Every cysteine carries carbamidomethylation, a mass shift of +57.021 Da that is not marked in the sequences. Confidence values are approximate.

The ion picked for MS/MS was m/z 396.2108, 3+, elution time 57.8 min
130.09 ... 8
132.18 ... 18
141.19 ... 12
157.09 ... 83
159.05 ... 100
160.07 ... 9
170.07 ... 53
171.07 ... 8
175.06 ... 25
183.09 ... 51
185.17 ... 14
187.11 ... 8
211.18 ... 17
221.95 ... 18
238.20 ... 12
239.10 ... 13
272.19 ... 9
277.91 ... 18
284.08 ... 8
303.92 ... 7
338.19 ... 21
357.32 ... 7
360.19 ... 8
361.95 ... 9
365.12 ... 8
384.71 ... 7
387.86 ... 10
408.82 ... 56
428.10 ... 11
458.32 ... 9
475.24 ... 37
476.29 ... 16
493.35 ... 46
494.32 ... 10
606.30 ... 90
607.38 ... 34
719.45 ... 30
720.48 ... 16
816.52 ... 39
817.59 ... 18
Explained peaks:
- 157.09: y1-H2O or a2
- 159.05: imm. W
- 170.07: y2²⁺
- 175.06: y1
- 185.17: b2
- 238.20: y3²⁺
- 303.92: y4²⁺
- 338.19: y2
- 360.19: y5²⁺
- 408.82: y6²⁺
- 458.32: y3-NH3
- 475.24: y3
- 476.29: y3+i
- 606.30: y4
- 607.38: y4+i
- 719.45: y5
- 720.48: y5+i
- 816.52: y6
- 817.59: y6+i
Best hit: ALWPIMHYR
Confidence: almost certain
Alternative assignments: none
Monoisotopic mass: 1185.6117 Da
Precursor mass error: -1.0 ppm
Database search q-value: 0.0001
Source protein: Trehalose-6-phosphate synthase (otsA, A0A1S1P7S5)
Location: 87-95
Organism: Methylorubrum extorquens
Measured neutral mass: 1185.611 Da

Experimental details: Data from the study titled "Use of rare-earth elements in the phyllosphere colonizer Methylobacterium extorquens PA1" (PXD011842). This one is from Methylorubrum extorquens PA1. Conditions of this sample: strain: PA1; material: bacterial cells; setting: in planta (Arabidopsis thaliana phyllosphere). The enzyme used for digestion was trypsin. The measurements used Orbitrap Fusion as the mass spectrometer and HCD for fragmentation. Fragment tolerance: 0.5 m/z.